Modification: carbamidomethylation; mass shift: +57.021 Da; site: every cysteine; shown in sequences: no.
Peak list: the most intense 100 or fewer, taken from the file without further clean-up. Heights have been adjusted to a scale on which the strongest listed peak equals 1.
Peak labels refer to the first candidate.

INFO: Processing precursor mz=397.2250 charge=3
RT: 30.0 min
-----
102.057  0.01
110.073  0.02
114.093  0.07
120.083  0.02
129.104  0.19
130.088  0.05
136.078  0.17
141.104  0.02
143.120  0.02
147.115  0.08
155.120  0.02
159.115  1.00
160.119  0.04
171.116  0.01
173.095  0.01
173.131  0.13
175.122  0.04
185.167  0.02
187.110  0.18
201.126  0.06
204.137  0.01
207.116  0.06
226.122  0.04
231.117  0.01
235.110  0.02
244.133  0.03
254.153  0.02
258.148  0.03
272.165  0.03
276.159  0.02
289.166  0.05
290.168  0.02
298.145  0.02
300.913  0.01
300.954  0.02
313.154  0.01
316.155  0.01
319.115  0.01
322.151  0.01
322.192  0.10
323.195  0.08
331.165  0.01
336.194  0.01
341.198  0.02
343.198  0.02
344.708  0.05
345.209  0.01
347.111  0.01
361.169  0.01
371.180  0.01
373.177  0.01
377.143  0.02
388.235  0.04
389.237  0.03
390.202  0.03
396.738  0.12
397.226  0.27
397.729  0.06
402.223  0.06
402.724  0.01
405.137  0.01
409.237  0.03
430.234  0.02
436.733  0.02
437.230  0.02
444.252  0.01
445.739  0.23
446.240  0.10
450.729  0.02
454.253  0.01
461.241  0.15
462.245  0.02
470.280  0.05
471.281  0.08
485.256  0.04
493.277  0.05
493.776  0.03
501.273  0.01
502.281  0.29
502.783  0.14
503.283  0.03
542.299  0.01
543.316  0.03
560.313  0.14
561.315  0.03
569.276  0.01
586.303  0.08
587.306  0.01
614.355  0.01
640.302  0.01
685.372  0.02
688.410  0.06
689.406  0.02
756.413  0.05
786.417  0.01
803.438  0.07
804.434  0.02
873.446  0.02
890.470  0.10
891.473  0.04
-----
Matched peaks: 147.115 y1 | 276.159 y2 | 390.202 y3 | 461.241 y4 | 560.313 y5 | 688.410 y6 | 344.708 y6(2+) | 803.438 y7 | 402.223 y7(2+) | 890.470 y8 | 445.739 y8(2+) | 502.281 y9(2+) | 187.110 b2 | 129.104 y1-H2O | 130.088 y1-NH3 | 258.148 y2-H2O | 373.177 y3-NH3 | 542.299 y5-H2O | 336.194 y6-NH3(2+) | 786.417 y7-NH3 | 873.446 y8-NH3 | 436.733 y8-H2O(2+) | 493.277 y9-H2O(2+) | 159.115 a2 | 397.226 precursor(3+) | 143.120 internal-VA-CO | 171.116 internal-VA | 173.131 internal-LS-CO | 201.126 internal-LS | 244.133 internal-DK | 298.145 internal-LSD-H2O | 313.154 internal-SDK-H2O | 316.155 internal-LSD | 331.165 internal-SDK | 430.234 internal-SDKV | 444.252 internal-LSDK | 102.057 immonium E | 160.119 a2 iso1 | 345.209 y6(2+) iso1 | 402.724 y7(2+) iso1 | 446.240 y8(2+) iso1 | 462.245 y4 iso1 | 493.776 y9-H2O(2+) iso1 | 502.783 y9(2+) iso1 | 503.283 y9(2+) iso2 | 561.315 y5 iso1 | 891.473 y8 iso1
Candidate peptides:
* SVLSDKVANEK (prob. 99%)
Calculated mass: 1188.6350 Da
Intensity explained: 69%
Bonds covered: 9 of 10
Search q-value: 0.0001
Protein's organism: Brochothrix thermosphacta
Measured neutral mass: 1188.653 Da
Order not fixed by the main ion series: S1-V2

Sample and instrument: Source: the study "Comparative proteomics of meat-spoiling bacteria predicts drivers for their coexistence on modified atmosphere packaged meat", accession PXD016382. Sample conditions: material: bacterial cells; medium: meat simulation medium; time: exponential growth phase. The peptides come from proteins digested with trypsin. Fragmentation was carried out by HCD, with Q Exactive HF-X as the instrument.